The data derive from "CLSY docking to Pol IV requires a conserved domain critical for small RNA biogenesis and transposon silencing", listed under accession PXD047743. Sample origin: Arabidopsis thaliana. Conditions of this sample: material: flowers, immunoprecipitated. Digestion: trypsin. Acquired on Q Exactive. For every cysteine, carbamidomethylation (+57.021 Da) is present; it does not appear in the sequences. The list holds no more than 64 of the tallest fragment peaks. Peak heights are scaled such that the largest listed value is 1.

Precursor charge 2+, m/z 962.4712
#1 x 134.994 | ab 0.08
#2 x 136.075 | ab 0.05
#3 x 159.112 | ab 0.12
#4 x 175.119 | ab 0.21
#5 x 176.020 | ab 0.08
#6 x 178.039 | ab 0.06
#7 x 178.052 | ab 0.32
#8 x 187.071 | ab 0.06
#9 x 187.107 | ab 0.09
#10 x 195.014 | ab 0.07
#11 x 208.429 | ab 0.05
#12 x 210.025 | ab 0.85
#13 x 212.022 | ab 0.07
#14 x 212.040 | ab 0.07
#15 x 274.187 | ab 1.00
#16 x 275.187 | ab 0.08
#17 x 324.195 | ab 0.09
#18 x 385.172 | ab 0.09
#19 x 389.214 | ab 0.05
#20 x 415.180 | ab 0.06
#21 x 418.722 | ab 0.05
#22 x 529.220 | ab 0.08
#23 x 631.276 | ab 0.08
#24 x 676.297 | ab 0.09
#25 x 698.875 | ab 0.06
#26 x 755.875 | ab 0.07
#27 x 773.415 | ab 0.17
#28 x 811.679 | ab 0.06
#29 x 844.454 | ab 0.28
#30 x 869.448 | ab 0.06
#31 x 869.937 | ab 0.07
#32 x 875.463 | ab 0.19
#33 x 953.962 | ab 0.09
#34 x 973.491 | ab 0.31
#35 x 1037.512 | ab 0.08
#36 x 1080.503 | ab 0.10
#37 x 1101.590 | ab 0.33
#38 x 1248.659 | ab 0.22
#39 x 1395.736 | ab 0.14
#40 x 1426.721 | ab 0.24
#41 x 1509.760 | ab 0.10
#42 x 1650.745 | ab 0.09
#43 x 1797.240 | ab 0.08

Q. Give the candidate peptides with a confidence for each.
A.
#1 ADVENFFKEAGEVVDVR, 90%

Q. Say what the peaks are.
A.
175.119,y1
187.071,b2
274.187,y2
389.214,y3
415.180,b4
529.220,b5
676.297,b6
773.415,y7
844.454,y8
869.448,y15 2+
953.962,p-NH3 2+
973.491,y9
1080.503,b9
1101.590,y10
1248.659,y11
1395.736,y12
1509.760,y13
1650.745,b15

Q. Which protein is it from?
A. Nucleolin 1 (NUCL1, Q9FVQ1), residues 311 to 327 (other genes whose proteins hold it: 3).

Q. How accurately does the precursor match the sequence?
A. With a calculated m/z of 962.4760, the error comes to -5.0 ppm.

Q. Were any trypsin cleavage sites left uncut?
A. The number of missed sites is 1: after K8.